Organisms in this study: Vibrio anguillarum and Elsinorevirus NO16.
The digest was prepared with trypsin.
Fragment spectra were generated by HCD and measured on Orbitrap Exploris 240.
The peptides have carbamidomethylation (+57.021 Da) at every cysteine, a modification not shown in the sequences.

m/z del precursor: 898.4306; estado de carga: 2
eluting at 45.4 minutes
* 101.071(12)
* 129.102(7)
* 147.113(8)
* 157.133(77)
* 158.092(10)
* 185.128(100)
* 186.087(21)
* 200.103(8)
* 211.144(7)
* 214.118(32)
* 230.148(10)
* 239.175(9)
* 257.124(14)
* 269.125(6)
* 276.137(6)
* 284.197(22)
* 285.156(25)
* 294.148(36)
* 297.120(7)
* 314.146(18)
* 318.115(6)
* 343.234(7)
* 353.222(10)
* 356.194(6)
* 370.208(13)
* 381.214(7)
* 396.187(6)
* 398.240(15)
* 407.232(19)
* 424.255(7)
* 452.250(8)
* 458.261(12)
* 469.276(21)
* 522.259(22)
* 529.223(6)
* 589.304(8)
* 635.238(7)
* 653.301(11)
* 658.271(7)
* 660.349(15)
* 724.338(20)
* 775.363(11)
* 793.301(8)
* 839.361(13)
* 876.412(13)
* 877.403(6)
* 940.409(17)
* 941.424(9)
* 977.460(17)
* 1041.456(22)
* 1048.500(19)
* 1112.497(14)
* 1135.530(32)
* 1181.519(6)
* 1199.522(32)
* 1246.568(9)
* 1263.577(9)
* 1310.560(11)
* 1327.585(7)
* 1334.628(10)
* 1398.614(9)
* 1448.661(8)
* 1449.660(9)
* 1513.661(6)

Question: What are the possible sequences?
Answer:
  ALVNAQSATTDAMDIM[Oxidation]K | secure

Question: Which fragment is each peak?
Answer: {"147.113": "y1", "294.148": "y2", "407.232": "y3", "522.259": "y4", "653.301": "y5", "724.338": "y6", "839.361": "y7", "940.409": "y8", "1041.456": "y9", "1112.497": "y10", "1199.522": "y11", "1327.585": "y12", "1398.614": "y13", "185.128": "b2", "284.197": "b3", "398.240": "b4", "469.276": "b5", "129.102": "y1-H2O", "230.148": "y2-CH4SO", "276.137": "y2-H2O", "343.234": "y3-CH4SO", "458.261": "y4-CH4SO", "589.304": "y5-CH4SO", "775.363": "y7-CH4SO", "876.412": "y8-CH4SO", "977.460": "y9-CH4SO", "1048.500": "y10-CH4SO", "1135.530": "y11-CH4SO", "1181.519": "y11-H2O", "1310.560": "y12-NH3", "1334.628": "y13-CH4SO", "1448.661": "y14-CH4SO", "381.214": "b4-NH3", "452.250": "b5-NH3", "157.133": "a2", "158.092": "NA-CO internal", "186.087": "NA internal", "200.103": "AQ internal", "214.118": "VN internal", "285.156": "VNA internal", "314.146": "NAQ internal", "101.071": "immonium Q", "1449.660": "y14-CH4SO M+1"}

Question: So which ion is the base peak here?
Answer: Peak m/z 185.128 -> b2: the first 2 residues (AL), charge 1+.